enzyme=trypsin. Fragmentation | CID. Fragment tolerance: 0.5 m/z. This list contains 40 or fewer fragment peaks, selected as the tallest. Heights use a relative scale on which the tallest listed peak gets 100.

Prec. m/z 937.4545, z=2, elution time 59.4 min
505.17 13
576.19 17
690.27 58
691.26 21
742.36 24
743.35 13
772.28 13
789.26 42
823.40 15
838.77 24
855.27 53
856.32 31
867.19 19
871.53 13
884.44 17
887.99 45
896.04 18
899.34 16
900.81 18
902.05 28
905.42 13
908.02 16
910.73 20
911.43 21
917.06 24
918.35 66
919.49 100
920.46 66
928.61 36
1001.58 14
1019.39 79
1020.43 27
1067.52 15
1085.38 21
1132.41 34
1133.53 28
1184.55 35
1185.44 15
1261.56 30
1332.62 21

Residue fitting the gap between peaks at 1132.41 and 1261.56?
Between the peaks lies a gap of 129.15, matching glutamate (E), for which the residue mass is 129.04.

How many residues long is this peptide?
The peptide has 17 residues.

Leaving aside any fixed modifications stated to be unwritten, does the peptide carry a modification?
No reportable modification.

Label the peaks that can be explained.
- y(4), 505.17
- y(5), 576.19
- y(6), 690.27
- y(7), 789.26
- y(8), 918.35
- y(9), 1019.39
- y(10), 1132.41
- y(11), 1261.56
- y(12), 1332.62
- b(7), 742.36
- b(8), 855.27
- b(10), 1085.38
- b(11), 1184.55
- y(7)-NH3, 772.28
- b(10)-H2O, 1067.52
- precursor-H2O(2+), 928.61
- y(6) 13C, 691.26
- b(7) 13C, 743.35
- b(8) 13C, 856.32
- y(9) 13C, 1020.43
- y(10) 13C, 1133.53
- b(11) 13C, 1185.44

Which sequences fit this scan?
LGELEAELTEVNANDEK
Confidence: 99%

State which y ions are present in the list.
y4, y5, y6, y7, y8, y9, y10, y11 and y12.

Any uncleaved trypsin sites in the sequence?
None present.